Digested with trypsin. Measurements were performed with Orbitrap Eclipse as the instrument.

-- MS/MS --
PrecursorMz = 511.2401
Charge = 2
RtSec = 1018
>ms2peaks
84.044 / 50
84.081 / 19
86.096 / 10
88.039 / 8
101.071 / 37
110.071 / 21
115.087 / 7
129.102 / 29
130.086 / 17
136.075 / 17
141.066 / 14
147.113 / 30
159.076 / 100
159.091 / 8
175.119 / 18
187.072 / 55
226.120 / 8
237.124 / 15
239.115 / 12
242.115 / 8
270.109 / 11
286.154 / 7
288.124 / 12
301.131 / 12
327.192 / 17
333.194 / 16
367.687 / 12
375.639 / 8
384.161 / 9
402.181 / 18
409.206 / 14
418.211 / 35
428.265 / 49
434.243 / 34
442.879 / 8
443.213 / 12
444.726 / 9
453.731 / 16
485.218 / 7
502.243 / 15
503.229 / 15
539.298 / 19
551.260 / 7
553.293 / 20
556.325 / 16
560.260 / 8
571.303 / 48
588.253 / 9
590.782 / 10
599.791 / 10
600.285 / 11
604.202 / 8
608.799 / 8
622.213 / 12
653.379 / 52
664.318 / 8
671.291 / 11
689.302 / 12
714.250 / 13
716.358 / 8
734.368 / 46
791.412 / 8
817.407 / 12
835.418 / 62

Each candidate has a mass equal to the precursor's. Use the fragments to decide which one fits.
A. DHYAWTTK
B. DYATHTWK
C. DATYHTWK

(C)

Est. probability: 99%
Annotated peaks: 159.076 is a2; 835.418 is y6; 187.072 is b2; 571.303 is y4; 734.368 is y5; 418.211 is y6^2+; 434.243 is y3; 147.113 is y1; 129.102 is y1-H2O; 110.071 is imm. H; 553.293 is y4-H2O; 84.081 is imm. K-NH3; 402.181 is int TYH; 130.086 is y1-NH3; 136.075 is imm. Y; 333.194 is y2; 453.731 is y7^2+; 503.229 is int TYHT; 502.243 is precursor-H2O^2+; 409.206 is y6-H2O^2+; 689.302 is b6; 239.115 is int HT; 301.131 is int YH; 288.124 is b3; 817.407 is y6-H2O; 367.687 is y5^2+; 671.291 is b6-H2O; 270.109 is b3-H2O; 444.726 is y7-H2O^2+; 588.253 is b5; 716.358 is y5-H2O; 159.091 is imm. W; 88.039 is a1; 286.154 is y4^2+